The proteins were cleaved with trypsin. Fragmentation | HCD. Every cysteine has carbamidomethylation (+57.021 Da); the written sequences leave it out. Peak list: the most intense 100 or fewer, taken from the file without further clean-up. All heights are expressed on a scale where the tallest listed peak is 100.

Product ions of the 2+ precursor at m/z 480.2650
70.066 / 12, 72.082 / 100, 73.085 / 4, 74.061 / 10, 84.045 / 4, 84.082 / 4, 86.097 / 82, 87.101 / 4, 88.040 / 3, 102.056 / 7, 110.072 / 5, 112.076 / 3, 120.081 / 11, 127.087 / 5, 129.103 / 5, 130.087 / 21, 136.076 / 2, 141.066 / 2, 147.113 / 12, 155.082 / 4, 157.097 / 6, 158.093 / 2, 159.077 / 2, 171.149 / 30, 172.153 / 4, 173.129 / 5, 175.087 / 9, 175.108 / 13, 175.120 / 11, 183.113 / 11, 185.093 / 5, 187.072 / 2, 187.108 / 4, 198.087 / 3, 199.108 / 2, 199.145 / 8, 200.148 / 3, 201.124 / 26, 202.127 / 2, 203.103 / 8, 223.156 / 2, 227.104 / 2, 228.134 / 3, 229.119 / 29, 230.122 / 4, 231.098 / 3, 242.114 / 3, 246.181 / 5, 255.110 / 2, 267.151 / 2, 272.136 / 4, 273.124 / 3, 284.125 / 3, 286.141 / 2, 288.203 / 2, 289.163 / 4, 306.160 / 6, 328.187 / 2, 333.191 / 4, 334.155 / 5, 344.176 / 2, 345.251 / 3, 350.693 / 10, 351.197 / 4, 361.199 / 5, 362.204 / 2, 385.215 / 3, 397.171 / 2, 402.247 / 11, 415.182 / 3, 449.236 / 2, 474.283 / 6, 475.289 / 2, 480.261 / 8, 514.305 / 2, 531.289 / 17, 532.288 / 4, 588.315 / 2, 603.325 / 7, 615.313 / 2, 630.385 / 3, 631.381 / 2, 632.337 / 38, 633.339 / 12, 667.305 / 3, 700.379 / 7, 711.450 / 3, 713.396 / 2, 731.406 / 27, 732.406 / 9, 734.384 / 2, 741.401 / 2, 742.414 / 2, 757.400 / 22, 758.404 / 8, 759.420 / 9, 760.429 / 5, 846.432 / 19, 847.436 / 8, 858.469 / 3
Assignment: LDVTELNR
Reliability: 99%
Modifications: none
Formula: C40H70N12O15
Calculated mass: 958.5084 Da
Precursor error: +7.4 ppm
Explained intensity: 56%
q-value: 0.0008
Measured neutral mass: 958.515 Da
Order not shown by the fragments: none
Ion assignments:
imm. V	72.08
imm. L/I	86.10
y5	632.34
b2	229.12
y6	731.41
a2	201.12
y7	846.43
y4	531.29
y5 13C	633.34
y1	175.12
y3	402.25
imm. T	74.06
y6 13C	732.41
internal TE-CO	203.10
y7 13C	847.44
precursor^2	480.26
imm. E	102.06
imm. V 13C	73.09
imm. L/I 13C	87.10
b2 13C	230.12
y4 13C	532.29
y2	289.16
y2-NH3	272.14
imm. E-H2O	84.05
imm. D	88.04
internal LN	228.13
internal TE	231.10
b3	328.19
y5-NH3	615.31
y1-NH3	158.09
a2 13C	202.13
y6-H2O	713.40